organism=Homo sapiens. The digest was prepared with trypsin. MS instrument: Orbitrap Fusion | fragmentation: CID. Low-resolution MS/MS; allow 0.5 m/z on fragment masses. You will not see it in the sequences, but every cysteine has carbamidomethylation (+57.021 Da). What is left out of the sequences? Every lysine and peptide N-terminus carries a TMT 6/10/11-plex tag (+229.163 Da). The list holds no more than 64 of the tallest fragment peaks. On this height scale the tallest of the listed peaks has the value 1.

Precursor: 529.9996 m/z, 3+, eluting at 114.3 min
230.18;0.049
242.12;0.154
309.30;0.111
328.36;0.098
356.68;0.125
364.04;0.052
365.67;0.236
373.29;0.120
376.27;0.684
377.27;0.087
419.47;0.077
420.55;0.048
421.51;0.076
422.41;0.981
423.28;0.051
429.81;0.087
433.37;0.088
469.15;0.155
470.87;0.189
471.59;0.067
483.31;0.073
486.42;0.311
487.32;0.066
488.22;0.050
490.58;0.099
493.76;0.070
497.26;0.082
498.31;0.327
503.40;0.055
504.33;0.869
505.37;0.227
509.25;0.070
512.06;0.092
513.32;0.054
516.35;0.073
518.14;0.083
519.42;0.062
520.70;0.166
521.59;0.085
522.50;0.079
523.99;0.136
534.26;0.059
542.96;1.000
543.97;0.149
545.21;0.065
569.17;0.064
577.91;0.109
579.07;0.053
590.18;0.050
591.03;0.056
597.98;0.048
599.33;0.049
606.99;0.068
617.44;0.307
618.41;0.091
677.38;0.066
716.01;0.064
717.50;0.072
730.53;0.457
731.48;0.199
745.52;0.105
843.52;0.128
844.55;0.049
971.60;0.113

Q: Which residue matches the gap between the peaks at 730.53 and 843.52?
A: The spacing comes out at 112.99. That corresponds to leucine or isoleucine (L/I), residue mass 113.08.

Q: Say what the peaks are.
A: y3^2+ or b4^2+ 309.30, b5-18^2+ 356.68, b5^2+ 365.67, y4^2+ 373.29, y1 376.27, y1 M+1 377.27, b6^2+ 422.41, y5^2+ 429.81, b7^2+ or y6^2+ 486.42, b3-18 498.31, y2 504.33, y2 M+1 505.37, b3 516.35, precursor-18^3+ 523.99, b8^2+ 542.96, b9-18^2+ 597.98, b9^2+ 606.99, y3 617.44, y3 M+1 618.41, b5 730.53, b5 M+1 731.48, y4 745.52, b6 843.52, b6 M+1 844.55, b7 or y6 971.60

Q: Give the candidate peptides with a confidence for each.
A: SAQTILQLQK
Assignment confidence: very strong
Other contenders: none

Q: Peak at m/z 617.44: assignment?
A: The identity of the m/z 617.44 peak is y3: the last 3 residues (LQK), charge 1+.

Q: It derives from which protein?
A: Transmembrane and coiled-coil domains protein 1 (TMCC1, O94876), residues 288 to 297.